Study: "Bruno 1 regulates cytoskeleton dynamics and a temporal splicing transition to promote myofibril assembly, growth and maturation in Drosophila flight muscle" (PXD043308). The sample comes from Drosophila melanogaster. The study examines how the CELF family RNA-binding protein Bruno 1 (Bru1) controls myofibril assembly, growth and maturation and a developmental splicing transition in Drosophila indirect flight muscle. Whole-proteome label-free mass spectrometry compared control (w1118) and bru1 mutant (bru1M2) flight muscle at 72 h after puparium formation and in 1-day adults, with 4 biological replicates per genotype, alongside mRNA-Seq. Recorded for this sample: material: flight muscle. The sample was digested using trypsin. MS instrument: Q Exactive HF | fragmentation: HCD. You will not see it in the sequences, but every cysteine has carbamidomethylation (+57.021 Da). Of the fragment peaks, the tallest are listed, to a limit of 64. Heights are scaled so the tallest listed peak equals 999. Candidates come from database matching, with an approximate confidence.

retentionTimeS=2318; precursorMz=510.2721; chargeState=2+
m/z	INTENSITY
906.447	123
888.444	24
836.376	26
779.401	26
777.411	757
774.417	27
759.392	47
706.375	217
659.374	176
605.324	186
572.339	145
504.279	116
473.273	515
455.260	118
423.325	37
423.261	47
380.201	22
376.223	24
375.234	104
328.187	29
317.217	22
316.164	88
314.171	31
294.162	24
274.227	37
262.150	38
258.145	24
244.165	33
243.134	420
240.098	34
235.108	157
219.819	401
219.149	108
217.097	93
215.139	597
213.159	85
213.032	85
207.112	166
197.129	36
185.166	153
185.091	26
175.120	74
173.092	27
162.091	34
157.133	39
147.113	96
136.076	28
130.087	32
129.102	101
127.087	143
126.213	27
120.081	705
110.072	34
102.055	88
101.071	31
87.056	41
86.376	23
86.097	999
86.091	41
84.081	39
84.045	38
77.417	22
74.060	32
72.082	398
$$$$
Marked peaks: 175.120 y1 +R | 262.150 y2 +S | 375.234 y3 +L | 504.279 y4 +E | 605.324 y5 +T | 706.375 y6 +T | 777.411 y7 +A | 906.447 y8 +E | 243.134 b2 +LE | 314.171 b3 +A | 294.162 y5-H2O^2 | 759.392 y7-H2O | 380.201 y7-H2O^2 | 888.444 y8-H2O | 215.139 a2 | 173.092 internal-AT | 74.060 T immonium | 84.045 E-H2O immonium | 86.097 L/I immonium | 102.055 E immonium
Candidate sequences:
1. LEATTELSR [very high]
PTMs: none | Monoisotopic mass: 1018.5295 Da | Bonds covered: 8 of 8 | Measured neutral mass: 1018.530 Da